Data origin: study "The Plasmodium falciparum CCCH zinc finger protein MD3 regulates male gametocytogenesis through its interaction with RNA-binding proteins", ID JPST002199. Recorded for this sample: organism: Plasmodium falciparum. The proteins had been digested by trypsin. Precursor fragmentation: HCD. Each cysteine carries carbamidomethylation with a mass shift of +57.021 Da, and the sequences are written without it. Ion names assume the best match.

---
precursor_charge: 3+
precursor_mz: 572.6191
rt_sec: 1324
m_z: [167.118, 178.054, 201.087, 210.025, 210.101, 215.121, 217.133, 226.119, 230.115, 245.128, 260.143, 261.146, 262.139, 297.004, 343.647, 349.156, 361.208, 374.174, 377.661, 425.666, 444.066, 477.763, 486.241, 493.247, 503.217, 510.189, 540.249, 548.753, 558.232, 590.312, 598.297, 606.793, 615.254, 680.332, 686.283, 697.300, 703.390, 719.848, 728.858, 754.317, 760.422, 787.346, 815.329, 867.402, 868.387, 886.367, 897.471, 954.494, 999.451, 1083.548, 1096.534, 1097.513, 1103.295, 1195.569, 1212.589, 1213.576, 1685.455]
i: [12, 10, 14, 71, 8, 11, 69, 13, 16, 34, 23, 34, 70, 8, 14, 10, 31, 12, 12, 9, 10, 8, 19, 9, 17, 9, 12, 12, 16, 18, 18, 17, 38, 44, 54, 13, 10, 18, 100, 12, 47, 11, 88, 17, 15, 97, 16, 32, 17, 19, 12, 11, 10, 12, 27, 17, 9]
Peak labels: {"y_2": 262.139, "y_3": 361.208, "y_5": 590.312, "y_6": 703.390, "y_7": 760.422, "y_8": 897.471, "y_9": 954.494, "y_9(2+)": 477.763, "y_10": 1083.548, "y_11": 1212.589, "y_11(2+)": 606.793, "y_12(2+)": 680.332, "y_13(2+)": 728.858, "y_13(3+)": 486.241, "b_2": 260.143, "y_11-17": 1195.569, "y_13-18(2+)": 719.848, "internal-PFE": 374.174, "internal-PFEE": 503.217}
Peptide call: MKPFEEGHGITQVDK
Confidence: 0.99
Modifications: none; Calculated monoisotopic mass: 1714.8349 Da; Mass error: +0.4 ppm; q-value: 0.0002; Precursor neutral mass: 1714.835 Da